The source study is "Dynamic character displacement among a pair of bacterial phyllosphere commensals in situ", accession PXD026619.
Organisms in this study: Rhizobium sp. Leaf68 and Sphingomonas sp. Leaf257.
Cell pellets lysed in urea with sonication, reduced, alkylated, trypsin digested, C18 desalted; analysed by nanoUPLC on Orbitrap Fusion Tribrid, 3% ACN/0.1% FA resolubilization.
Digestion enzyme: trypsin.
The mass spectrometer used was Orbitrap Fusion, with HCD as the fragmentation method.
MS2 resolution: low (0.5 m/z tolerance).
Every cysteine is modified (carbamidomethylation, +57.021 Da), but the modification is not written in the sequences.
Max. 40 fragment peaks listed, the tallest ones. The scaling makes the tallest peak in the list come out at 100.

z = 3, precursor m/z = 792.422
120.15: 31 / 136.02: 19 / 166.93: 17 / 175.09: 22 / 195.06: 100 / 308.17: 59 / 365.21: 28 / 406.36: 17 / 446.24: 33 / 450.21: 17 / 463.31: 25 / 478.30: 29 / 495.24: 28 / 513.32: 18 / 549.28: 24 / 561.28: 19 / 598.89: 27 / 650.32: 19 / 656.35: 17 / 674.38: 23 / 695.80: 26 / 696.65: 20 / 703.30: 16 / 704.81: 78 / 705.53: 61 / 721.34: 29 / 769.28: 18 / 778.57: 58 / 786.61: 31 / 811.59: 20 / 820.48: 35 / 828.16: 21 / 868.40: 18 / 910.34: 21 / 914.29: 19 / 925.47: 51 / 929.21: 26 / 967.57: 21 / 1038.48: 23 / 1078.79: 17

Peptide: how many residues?
Residues: 24.

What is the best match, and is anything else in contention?
GHIGLATAVFPDGTLGGHLDSLAR
Assignment confidence: very high

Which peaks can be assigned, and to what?
175.09 -> y1, 446.24 -> y4, 561.28 -> y5, 674.38 -> y6, 406.36 -> y7^2, 868.40 -> y8, 925.47 -> y9, 463.31 -> y9^2, 1038.48 -> y10, 598.89 -> y12^2, 704.81 -> y14^2, 778.57 -> y15^2, 828.16 -> y16^2, 914.29 -> y18^2, 195.06 -> b2, 308.17 -> b3, 365.21 -> b4, 478.30 -> b5, 549.28 -> b6, 650.32 -> b7, 721.34 -> b8, 820.48 -> b9, 967.57 -> b10, 695.80 -> y14-18^2, 703.30 -> b8-18, 656.35 -> y13^2 or y6-18, 786.61 -> precursor-18^3, 120.15 -> imm. F